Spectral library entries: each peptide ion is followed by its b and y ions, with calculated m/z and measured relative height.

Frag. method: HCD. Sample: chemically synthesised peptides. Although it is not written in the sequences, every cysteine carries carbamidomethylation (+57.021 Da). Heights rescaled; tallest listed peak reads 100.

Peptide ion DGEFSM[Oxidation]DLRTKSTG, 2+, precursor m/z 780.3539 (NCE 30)
(173.056,20) (b2)
(177.087,10) (y2)
(264.119,10) (y3)
(302.098,100) (b3)
(392.214,9) (y4)
(449.167,10) (b4)
(493.262,9) (y5)
(556.274,17) (y10++)
(629.808,49) (y11++)
(648.798,16) (b11++)
(649.363,19) (y6)
(692.314,37) (b12++)
(694.330,10) (y12++)
(722.840,56) (y13++)
(742.838,24) (b13++)
(762.447,24) (y7)
(877.474,19) (y8)
(1024.509,17) (y9)
(1067.446,19) (b9)
(1111.541,40) (y10)
(1258.610,13) (y11)
(1296.589,13) (b11)

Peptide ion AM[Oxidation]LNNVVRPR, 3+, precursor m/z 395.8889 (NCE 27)
(175.119,2) (y1)
(219.080,7) (b2)
(272.172,3) (y2)
(332.164,1) (b3)
(370.730,9) (y6++)
(427.751,25) (y7++)
(484.293,100) (y8++)
(527.341,2) (y4)
(557.811,10) (y9++)

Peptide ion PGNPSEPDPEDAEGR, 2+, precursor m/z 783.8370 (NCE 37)
(155.081,18) (b2)
(175.119,3) (y1)
(232.140,10) (y2)
(269.124,28) (b3)
(361.183,1) (y3)
(366.177,3) (b4)
(387.175,3) (y7++)
(432.220,21) (y4)
(493.215,1) (y9++)
(547.247,8) (y5)
(582.252,3) (b6)
(773.342,100) (y7)
(888.369,3) (y8)
(985.422,31) (y9)
(1114.465,3) (y10)
(1201.497,5) (y11)
(1298.550,12) (y12)
(1469.614,1) (y14)

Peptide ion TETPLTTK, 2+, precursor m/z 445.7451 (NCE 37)
(147.113,43) (y1)
(231.098,100) (b2)
(248.160,39) (y2)
(280.176,19) (y5++)
(332.145,7) (b3)
(349.208,75) (y3)
(462.292,25) (y4)
(559.345,76) (y5)
(660.393,43) (y6)
(789.435,3) (y7)

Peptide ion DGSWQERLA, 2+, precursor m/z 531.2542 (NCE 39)
(173.056,26) (b2)
(203.139,6) (y2)
(260.088,9) (b3)
(359.240,24) (y3)
(401.714,1) (y6++)
(488.283,49) (y4)
(616.341,100) (y5)
(802.421,29) (y6)
(859.369,3) (b7)
(889.453,11) (y7)
(946.474,8) (y8)

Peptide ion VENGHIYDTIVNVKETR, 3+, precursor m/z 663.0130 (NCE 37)
(175.119,18) (y1)
(229.118,18) (b2)
(267.156,4) (y4++)
(276.167,57) (y2)
(316.690,4) (y5++)
(343.161,2) (b3)
(373.711,12) (y6++)
(400.183,1) (b4)
(405.209,21) (y3)
(423.246,13) (y7++)
(464.712,4) (b8++)
(479.788,2) (y8++)
(515.235,5) (b9++)
(530.311,3) (y9++)
(533.304,64) (y4)
(537.242,35) (b5)
(587.825,1) (y10++)
(632.373,36) (y5)
(650.326,29) (b6)
(669.357,5) (y11++)
(725.899,2) (y12++)
(746.416,100) (y6)
(794.428,2) (y13++)
(813.389,9) (b7)
(845.484,69) (y7)
(856.436,2) (b15++)
(928.416,22) (b8)
(958.568,8) (y8)
(1029.464,24) (b9)
(1059.616,9) (y9)
(1142.548,8) (b10)
(1174.643,9) (y10)
(1241.616,2) (b11)
(1337.706,15) (y11)
(1355.659,1) (b12)
(1450.790,5) (y12)

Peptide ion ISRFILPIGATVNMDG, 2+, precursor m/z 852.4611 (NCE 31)
(191.066,7) (y2)
(201.123,4) (b2)
(322.107,11) (y3)
(357.224,7) (b3)
(436.150,10) (y4)
(470.803,4) (b8++)
(499.313,9) (b9++)
(504.293,4) (b4)
(534.832,11) (b10++)
(535.218,2) (y5)
(585.356,9) (b11++)
(617.377,31) (b5)
(691.911,3) (b13++)
(730.461,100) (b6)
(757.432,10) (b14++)
(764.324,4) (y8)
(827.514,7) (b7)
(940.598,29) (b8)
(974.461,15) (y10)
(997.619,11) (b9)
(1068.656,25) (b10)
(1087.545,3) (y11)
(1169.704,20) (b11)
(1268.772,22) (b12)
(1382.815,10) (b13)

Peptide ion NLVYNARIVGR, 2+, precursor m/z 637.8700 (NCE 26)
(175.119,55) (y1)
(228.134,100) (b2)
(232.140,17) (y2)
(327.203,89) (b3)
(331.209,13) (y3)
(393.241,4) (y7++)
(444.293,19) (y4)
(472.769,5) (b8++)
(474.772,15) (y8++)
(490.266,4) (b4)
(524.307,30) (y9++)
(580.849,6) (y10++)
(604.309,5) (b5)
(785.474,11) (y7)
(831.447,15) (b7)
(944.531,13) (b8)
(948.537,21) (y8)
(1043.600,17) (b9)
(1047.606,4) (y9)
(1100.621,39) (b10)

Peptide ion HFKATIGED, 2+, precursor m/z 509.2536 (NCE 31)
(134.045,44) (y1)
(263.087,22) (y2)
(285.135,87) (b2)
(293.161,5) (b5++)
(320.109,41) (y3)
(349.703,19) (b6++)
(378.214,10) (b7++)
(413.230,13) (b3)
(433.193,17) (y4)
(442.735,100) (b8++)
(484.267,17) (b4)
(534.241,5) (y5)
(585.314,36) (b5)
(605.278,5) (y6)
(698.398,50) (b6)
(733.373,44) (y7)
(755.420,32) (b7)
(880.441,53) (y8)
(884.462,10) (b8)

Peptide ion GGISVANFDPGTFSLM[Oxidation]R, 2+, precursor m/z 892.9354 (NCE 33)
(175.119,6) (y1)
(228.134,7) (b3)
(315.166,14) (b4)
(322.154,2) (y2)
(414.235,3) (b5)
(435.238,1) (y3)
(462.734,5) (y8++)
(485.272,4) (b6)
(522.270,7) (y4)
(669.339,6) (y5)
(746.383,2) (b8)
(770.387,4) (y6)
(827.408,5) (y7)
(924.461,100) (y8)
(1039.488,23) (y9)
(1186.556,9) (y10)
(1300.599,12) (y11)
(1371.636,14) (y12)
(1470.705,2) (y13)

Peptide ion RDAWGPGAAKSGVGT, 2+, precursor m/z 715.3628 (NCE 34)
(120.066,4) (y1)
(177.087,11) (y2)
(272.135,21) (b2)
(276.155,3) (y3)
(343.172,17) (b3)
(370.677,12) (b7++)
(406.196,11) (b8++)
(420.209,7) (y5)
(441.714,3) (b9++)
(505.762,3) (b10++)
(529.252,41) (b4)
(548.304,16) (y6)
(549.278,37) (b11++)
(577.789,47) (b12++)
(586.273,46) (b5)
(619.341,8) (y7)
(627.323,13) (b13++)
(655.834,7) (b14++)
(683.326,4) (b6)
(690.378,1) (y8)
(740.347,30) (b7)
(747.400,1) (y9)
(811.385,58) (b8)
(844.452,5) (y10)
(882.422,100) (b9)
(901.474,5) (y11)
(1010.517,38) (b10)
(1097.549,4) (b11)
(1154.570,7) (b12)

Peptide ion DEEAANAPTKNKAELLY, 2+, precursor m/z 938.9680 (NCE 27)
(182.081,7) (y1)
(245.077,47) (b2)
(295.165,23) (y2)
(374.119,70) (b3)
(408.249,3) (y3)
(445.157,73) (b4)
(516.194,50) (b5)
(537.292,7) (y4)
(588.835,3) (y10++)
(630.237,27) (b6)
(635.307,3) (b12++)
(670.826,17) (b13++)
(681.375,10) (y12++)
(701.274,100) (b7)
(716.893,10) (y13++)
(735.347,50) (b14++)
(736.424,7) (y6)
(752.412,17) (y14++)
(791.889,63) (b15++)
(816.933,13) (y15++)
(848.431,97) (b16++)
(850.467,10) (y7)
(881.455,10) (y16++)
(978.562,7) (y8)
(1141.512,7) (b11)
(1176.662,50) (y10)
(1247.699,13) (y11)
(1269.607,7) (b12)
(1340.644,3) (b13)
(1361.742,7) (y12)
(1432.779,3) (y13)